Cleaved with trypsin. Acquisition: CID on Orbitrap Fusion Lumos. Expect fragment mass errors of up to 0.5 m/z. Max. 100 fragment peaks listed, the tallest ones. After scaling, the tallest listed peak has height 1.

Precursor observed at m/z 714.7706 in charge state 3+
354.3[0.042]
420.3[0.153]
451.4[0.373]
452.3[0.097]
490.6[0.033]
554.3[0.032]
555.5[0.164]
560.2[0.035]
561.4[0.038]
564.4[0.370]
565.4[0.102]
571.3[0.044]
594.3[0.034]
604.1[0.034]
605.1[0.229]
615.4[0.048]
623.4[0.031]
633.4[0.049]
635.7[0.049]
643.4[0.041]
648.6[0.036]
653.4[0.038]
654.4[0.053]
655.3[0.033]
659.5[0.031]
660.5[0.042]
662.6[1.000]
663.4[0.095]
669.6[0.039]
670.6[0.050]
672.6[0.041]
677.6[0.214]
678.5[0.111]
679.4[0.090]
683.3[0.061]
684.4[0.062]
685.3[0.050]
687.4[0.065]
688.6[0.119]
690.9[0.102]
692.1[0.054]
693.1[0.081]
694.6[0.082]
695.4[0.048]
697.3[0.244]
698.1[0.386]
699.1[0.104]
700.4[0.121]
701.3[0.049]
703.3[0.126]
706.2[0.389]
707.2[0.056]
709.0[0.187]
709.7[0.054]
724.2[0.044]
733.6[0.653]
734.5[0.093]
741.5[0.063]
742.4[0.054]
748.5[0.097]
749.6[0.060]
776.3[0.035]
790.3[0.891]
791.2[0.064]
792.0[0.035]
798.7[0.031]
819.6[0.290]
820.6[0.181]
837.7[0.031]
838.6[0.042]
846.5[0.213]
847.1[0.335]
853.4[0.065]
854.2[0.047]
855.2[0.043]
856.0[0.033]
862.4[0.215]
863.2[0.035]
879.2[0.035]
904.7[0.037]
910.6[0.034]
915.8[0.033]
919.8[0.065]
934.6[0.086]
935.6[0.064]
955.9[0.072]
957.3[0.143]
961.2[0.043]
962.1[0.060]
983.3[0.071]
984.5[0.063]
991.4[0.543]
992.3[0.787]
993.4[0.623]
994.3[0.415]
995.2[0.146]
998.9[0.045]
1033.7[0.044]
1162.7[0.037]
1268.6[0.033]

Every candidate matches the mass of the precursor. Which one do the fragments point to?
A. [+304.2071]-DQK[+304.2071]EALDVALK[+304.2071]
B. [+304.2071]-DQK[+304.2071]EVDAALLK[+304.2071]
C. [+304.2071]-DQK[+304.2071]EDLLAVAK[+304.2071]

Choice B, [+304.2071]-DQK[+304.2071]EVDAALLK[+304.2071].

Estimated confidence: 99%
Fragment matches: 420.3 b1; 451.4 y1; 452.3 y1 13C; 555.5 b4^2; 564.4 y2; 565.4 y2 13C; 605.1 b5^2; 659.5 y3-H2O; 660.5 y3-NH3; 662.6 b6^2; 677.6 y3; 678.5 y3 13C; 698.1 b7^2; 709.0 p-H2O^3; 733.6 b8^2; 748.5 y4; 749.6 y4 13C; 790.3 b9^2; 819.6 y5; 820.6 y5 13C; 846.5 b10^2; 862.4 y10^2; 934.6 y6; 935.6 y6 13C; 1033.7 y7; 1162.7 y8